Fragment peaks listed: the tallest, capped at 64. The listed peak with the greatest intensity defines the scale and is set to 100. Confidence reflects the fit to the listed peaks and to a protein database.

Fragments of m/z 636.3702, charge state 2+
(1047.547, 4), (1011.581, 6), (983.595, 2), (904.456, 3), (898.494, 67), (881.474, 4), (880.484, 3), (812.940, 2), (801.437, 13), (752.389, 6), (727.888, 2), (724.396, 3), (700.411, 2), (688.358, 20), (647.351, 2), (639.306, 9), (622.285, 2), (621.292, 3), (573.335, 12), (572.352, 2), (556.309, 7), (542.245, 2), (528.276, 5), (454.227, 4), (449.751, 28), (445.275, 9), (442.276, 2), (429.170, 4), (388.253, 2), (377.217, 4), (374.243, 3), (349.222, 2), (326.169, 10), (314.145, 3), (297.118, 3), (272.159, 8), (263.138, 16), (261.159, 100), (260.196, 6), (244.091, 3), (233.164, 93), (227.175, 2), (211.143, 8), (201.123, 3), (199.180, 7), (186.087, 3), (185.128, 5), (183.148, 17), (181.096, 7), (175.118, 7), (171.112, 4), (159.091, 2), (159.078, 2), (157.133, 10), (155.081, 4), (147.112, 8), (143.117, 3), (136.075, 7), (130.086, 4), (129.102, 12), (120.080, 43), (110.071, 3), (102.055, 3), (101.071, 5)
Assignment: LFIPLDQGQLK (secure, 99%)
Modified residues: none
Chemical formula: C60H98N14O16
Theoretical neutral mass: 1270.7285 Da
Precursor error: -2.1 ppm
Bonds covered: 9 of 10
Protein's organism: Phaeodactylum tricornutum
Measured neutral mass: 1270.726 Da
Assignments: 101.071 = imm. Q; 120.080 = imm. F; 129.102 = y1-H2O; 130.086 = y1-NH3; 147.112 = y1; 183.148 = int IP-CO; 186.087 = int QG; 211.143 = int IP; 233.164 = a2; 244.091 = int DQ; 260.196 = y2; 261.159 = b2; 314.145 = int QGQ; 326.169 = int PLD; 374.243 = b3; 388.253 = y3; 429.170 = int DQGQ; 445.275 = y4; 449.751 = y8++; 454.227 = int PLDQ; 556.309 = y5-NH3; 573.335 = y5; 639.306 = int PLDQGQ; 688.358 = y6; 801.437 = y7; 880.484 = y8-H2O; 881.474 = y8-NH3; 898.494 = y8; 1011.581 = y9

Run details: Origin (species): Phaeodactylum tricornutum. The sample: material: cells. Cleavage enzyme: trypsin. Note that the instrument was Q Exactive Plus.